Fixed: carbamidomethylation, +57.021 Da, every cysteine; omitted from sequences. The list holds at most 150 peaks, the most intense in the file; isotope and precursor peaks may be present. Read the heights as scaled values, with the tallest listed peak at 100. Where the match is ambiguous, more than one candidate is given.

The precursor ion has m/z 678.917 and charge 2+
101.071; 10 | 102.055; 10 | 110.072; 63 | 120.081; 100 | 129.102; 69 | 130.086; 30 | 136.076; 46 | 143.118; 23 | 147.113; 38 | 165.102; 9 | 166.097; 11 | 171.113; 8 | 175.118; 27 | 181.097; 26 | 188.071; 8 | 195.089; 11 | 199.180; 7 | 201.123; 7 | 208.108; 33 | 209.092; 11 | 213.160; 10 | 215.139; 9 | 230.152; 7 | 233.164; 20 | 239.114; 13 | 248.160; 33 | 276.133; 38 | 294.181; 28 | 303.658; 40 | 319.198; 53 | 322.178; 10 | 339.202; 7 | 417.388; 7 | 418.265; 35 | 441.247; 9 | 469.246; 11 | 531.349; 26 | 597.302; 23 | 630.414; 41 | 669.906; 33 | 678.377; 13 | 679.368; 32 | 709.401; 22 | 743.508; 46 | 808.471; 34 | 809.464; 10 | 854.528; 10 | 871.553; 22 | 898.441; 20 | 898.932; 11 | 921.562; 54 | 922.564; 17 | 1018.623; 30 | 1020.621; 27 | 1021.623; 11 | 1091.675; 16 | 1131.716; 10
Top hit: QPIFQIVLVATK, 0.99
Monoisotopic mass: 1355.8177 Da; Bonds covered: 10 of 11; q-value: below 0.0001; From protein: Cof-type HAD-IIB family hydrolase (IGS65_009300, A0AAX1K2T0); Organism: Streptococcus mutans; Neutral mass: 1355.819 Da
Identified fragments:
101.071  a(1)
120.081  Imm-F
129.102  y(1)-H2O
130.086  y(1)-NH3
143.118  VA-CO internal
147.113  y(1)
171.113  VA internal
208.108  b(2)-H2O
209.092  b(2)-NH3
213.160  IV internal
230.152  y(2)-H2O
248.160  y(2)
276.133  FQ internal
319.198  y(3)
322.178  b(3)-NH3
339.202  b(3)
418.265  y(4)
469.246  b(4)-NH3
531.349  y(5)
597.302  b(5)-NH3
630.414  y(6)
669.906  precursor-H2O(2+)
709.401  b(6)-H2O
743.508  y(7)
808.471  b(7)-H2O
809.464  b(7)-NH3
854.528  y(8)-NH3
871.553  y(8)
921.562  b(8)-H2O
922.564  b(8)-H2O M+1
1018.623  y(9)
1020.621  b(9)-H2O
1021.623  b(9)-H2O M+1
1091.675  b(10)-H2O
1131.716  y(10)

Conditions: This sample is of Streptococcus mutans serotype C origin. Sample details: material: cytoplasmic membrane; medium: Terleckyj defined medium; genotype: wild type. Digestion of the proteins employed trypsin. Run on Q Exactive HF.